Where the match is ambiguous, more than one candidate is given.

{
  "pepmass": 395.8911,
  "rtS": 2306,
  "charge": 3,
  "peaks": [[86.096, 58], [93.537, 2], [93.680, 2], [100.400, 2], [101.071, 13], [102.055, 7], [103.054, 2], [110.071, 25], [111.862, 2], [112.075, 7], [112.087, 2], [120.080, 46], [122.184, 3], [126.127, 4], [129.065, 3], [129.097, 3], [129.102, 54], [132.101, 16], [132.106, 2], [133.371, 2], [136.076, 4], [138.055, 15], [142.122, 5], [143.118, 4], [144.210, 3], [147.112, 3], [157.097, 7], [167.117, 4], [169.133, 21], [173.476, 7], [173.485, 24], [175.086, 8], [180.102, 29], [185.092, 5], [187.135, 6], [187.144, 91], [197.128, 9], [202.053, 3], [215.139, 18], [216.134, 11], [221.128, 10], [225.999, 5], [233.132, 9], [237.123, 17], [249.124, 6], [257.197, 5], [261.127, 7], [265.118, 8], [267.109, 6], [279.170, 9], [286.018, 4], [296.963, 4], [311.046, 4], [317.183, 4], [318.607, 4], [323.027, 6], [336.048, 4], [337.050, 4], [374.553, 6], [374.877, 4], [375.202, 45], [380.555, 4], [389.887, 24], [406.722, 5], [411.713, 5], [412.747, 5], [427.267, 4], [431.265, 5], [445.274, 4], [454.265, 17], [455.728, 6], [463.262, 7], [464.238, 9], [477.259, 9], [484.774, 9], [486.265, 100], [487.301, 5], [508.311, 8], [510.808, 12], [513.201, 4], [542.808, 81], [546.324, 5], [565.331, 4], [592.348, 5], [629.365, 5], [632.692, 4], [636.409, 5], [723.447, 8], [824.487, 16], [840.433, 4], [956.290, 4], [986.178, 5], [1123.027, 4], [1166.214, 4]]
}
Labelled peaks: 86.096 -> L/I immonium | 120.080 -> F immonium | 132.101 -> y1 | 187.144 -> a2 | 197.128 -> b2-H2O | 215.139 -> b2 | 216.134 -> int SK | 221.128 -> int TF-CO | 233.132 -> int LM[Oxidation]-CO | 249.124 -> int TF | 257.197 -> int KK | 261.127 -> int LM[Oxidation] | 279.170 -> y2 | 317.183 -> int TSK | 389.887 -> prec-H2O+++ | 412.747 -> y7++ | 445.274 -> int TSKK | 454.265 -> y8-CH4SO++ | 477.259 -> y8-H2O++ | 486.265 -> y8++ | 508.311 -> y4 | 510.808 -> y9-CH4SO++ | 542.808 -> y9++ | 636.409 -> y5 | 723.447 -> y6 | 824.487 -> y7
First choice: TLM[Oxidation]TSKKTFL
How sure: 99%
Modifications: oxidation on M3 | Calculated mass: 1184.6475 Da | Intensity explained: 53% | Cleavages seen: 8 of 9 | Protein: Short transient receptor potential channel 4-associated protein (TRPC4AP, Q8TEL6) | Location: 196-205 | Neutral mass: 1184.651 Da

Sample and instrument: The sample derives from Homo sapiens. Recorded for this sample: run type: fraction series; strain: SK-N-MC expressing HLA-A*02:01; material: cells; health: Ewing sarcoma; treatment: interferon gamma; dose: 100 IU/mL; time: 24 h; extract: HLA class I peptides (bb7.2 immunoprecipitation); fraction: 1. The peptides were not produced by a protease digestion step. How were the spectra acquired? On Orbitrap Fusion, using HCD.